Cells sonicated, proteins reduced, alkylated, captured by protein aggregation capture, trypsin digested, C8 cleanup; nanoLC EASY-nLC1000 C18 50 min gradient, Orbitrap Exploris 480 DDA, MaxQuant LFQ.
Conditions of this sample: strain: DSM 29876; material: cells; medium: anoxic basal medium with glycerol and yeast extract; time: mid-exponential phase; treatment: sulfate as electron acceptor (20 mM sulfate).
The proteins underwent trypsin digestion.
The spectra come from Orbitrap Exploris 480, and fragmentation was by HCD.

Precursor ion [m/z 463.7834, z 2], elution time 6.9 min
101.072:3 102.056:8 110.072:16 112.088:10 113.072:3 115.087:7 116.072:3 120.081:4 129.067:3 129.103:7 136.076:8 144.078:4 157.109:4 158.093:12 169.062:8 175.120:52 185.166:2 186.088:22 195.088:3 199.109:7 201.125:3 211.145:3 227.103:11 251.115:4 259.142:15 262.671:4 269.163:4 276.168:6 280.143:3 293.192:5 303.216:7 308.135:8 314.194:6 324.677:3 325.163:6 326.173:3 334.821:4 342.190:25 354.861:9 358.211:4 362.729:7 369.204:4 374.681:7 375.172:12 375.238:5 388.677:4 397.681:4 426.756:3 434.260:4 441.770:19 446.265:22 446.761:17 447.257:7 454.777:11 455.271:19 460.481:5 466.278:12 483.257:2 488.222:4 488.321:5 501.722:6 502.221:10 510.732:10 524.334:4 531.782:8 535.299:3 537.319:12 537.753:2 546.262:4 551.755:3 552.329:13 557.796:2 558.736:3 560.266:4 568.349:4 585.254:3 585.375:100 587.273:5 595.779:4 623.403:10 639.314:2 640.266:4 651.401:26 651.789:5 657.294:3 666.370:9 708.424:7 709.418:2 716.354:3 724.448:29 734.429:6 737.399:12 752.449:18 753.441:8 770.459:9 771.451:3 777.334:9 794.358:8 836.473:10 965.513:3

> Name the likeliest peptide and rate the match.
GQRPIVTR
Probability correct: 99%

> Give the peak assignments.
101.07	imm(Q)
112.09	imm(R-NH3)
157.11	y1-H2O
158.09	a2
169.06	b2-NH3
175.12	y1
186.09	b2
201.13	int(VT)
211.15	int(PI)
259.14	y2-NH3
276.17	y2
293.19	y5++
314.19	a3
325.16	b3-NH3
342.19	b3
358.21	y3-NH3
362.73	y6-NH3++
375.24	y3
426.76	y7-NH3++
454.78	prec-H2O++
455.27	prec-NH3++
488.32	y4
524.33	a5
535.30	b5-NH3
552.33	b5
568.35	y5-NH3
585.38	y5
623.40	a6
651.40	b6
724.45	y6-NH3
734.43	b7-H2O
752.45	b7

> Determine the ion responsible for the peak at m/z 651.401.
m/z 651.401 corresponds to b6, i.e. the first 6 residues (GQRPIV), charge 1+.

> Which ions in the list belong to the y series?
y1, y2, y3, y4 and y5.